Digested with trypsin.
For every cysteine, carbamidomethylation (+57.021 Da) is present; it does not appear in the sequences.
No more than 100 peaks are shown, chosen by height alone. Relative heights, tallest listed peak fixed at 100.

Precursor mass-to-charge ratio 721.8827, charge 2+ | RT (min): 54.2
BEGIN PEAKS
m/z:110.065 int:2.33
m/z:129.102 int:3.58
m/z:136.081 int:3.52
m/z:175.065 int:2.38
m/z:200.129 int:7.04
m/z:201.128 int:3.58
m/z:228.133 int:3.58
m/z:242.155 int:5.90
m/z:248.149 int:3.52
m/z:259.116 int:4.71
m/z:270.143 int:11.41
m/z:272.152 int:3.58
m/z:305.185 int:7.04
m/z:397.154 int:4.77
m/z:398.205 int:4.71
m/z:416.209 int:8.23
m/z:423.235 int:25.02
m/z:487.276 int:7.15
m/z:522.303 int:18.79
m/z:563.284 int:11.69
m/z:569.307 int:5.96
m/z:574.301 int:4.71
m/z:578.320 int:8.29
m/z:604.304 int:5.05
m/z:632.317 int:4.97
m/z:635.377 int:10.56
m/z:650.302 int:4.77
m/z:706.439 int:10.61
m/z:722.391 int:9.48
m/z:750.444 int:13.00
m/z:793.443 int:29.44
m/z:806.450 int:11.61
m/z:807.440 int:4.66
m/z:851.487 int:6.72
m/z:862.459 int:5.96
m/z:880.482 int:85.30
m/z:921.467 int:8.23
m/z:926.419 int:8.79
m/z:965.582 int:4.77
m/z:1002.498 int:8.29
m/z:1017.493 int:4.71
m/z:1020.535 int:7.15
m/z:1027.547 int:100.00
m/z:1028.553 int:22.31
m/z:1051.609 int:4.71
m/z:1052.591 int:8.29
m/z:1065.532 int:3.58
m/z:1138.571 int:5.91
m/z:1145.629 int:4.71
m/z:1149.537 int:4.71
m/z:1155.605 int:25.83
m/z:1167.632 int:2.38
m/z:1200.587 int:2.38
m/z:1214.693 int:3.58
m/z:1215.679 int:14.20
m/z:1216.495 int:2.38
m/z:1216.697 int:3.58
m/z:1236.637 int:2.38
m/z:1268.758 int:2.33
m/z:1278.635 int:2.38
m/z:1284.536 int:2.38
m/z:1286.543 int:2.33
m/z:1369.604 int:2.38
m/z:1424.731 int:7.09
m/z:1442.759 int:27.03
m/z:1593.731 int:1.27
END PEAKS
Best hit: SSIQFSSALVFTR [99%]
Modified residues: none
Share of listed intensity explained: 69%
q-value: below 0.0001
Stretches of unproven order: T12-R13
Peak assignments: 1027.547 y9, 880.482 y8, 793.443 y7, 1442.759 prec, 1155.605 y10, 423.235 y3, 1028.553 y9 13C, 522.303 y4, 563.284 b5, 270.143 b3-H2O, 706.439 y6, 635.377 y5, 578.320 y10^2, 1002.498 b10-H2O, 416.209 b4, 921.467 b9, 1020.535 b10, 569.307 y10-H2O^2, 862.459 y8-H2O, 1138.571 y10-NH3, 632.317 b6-H2O, 650.302 b6, 398.205 b4-H2O, 175.065 b2, 1167.632 b11